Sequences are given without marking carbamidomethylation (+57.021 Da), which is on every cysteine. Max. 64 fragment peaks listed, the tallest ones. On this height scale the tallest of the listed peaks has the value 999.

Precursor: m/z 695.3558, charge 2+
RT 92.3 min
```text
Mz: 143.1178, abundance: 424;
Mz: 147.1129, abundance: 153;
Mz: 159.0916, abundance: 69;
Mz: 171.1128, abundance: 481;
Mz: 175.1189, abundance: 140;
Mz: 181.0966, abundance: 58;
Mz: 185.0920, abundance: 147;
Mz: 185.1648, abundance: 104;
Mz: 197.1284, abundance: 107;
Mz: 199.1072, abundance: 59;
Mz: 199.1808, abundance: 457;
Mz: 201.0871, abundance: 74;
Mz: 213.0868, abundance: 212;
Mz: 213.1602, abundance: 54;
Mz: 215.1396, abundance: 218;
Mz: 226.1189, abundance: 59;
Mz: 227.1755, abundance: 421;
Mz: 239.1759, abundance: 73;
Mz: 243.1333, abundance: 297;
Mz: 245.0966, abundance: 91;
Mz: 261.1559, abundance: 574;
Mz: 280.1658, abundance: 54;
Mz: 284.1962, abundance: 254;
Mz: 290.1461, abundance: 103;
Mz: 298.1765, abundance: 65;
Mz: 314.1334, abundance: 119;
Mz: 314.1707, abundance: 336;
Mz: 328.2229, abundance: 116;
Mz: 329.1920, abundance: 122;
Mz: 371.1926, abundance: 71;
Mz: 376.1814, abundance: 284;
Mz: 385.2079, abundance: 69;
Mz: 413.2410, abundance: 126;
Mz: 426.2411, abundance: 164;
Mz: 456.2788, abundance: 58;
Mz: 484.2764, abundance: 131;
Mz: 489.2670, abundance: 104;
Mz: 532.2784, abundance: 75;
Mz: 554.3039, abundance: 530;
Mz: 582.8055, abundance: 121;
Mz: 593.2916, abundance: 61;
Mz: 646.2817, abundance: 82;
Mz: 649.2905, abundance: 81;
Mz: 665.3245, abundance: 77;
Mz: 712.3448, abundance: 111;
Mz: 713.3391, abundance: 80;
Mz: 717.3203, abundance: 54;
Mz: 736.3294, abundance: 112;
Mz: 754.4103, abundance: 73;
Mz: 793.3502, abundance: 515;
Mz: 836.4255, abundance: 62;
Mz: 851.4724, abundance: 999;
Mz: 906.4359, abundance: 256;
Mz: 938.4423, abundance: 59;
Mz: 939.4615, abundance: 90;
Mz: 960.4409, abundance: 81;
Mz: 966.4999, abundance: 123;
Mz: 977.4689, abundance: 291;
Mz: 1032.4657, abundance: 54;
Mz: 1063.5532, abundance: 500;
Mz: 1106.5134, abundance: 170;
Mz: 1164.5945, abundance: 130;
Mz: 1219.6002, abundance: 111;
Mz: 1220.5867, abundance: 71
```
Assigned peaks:
m/z 147.1129: y1 +K
m/z 261.1559: y2 +N
m/z 376.1814: y3 +N[Deamidated]
m/z 489.2670: y4 +L
m/z 736.3294: y6 +SC
m/z 793.3502: y7 +G
m/z 906.4359: y8 +L
m/z 977.4689: y9 +A
m/z 1106.5134: y10 +E
m/z 1219.6002: y11 +L
m/z 171.1128: b2 +AV
m/z 284.1962: b3 +L
m/z 413.2410: b4 +E
m/z 484.2764: b5 +A
m/z 960.4409: y9-NH3
m/z 143.1178: a2
m/z 456.2788: a5
m/z 314.1707: internal LEA
m/z 371.1926: internal EALG
Proposed peptide: AVLEALGSCLN[Deamidated]NK
Confidence in the match: 0.95
Runners-up: AVLEALGSCLNN[Deamidated]K 0.05
The site of the modification is ambiguous.
Modifications: deamidation on N11
Theoretical neutral mass: 1388.6970 Da
Precursor mass error: +0.1 ppm
Bonds covered: 10 of 12
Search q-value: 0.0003
Residues whose order the peaks leave open: A1-V2, S8-C9

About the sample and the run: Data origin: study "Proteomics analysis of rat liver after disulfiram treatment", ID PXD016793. Species of origin: Rattus norvegicus. The sample: strain: Sprague-Dawley; material: liver; treatment: disulfiram; dose: 100 mg/kg body weight; medium: standard diet; time: 12 weeks. The proteins underwent trypsin digestion. Tandem mass spectra were obtained on Q Exactive by means of HCD fragmentation.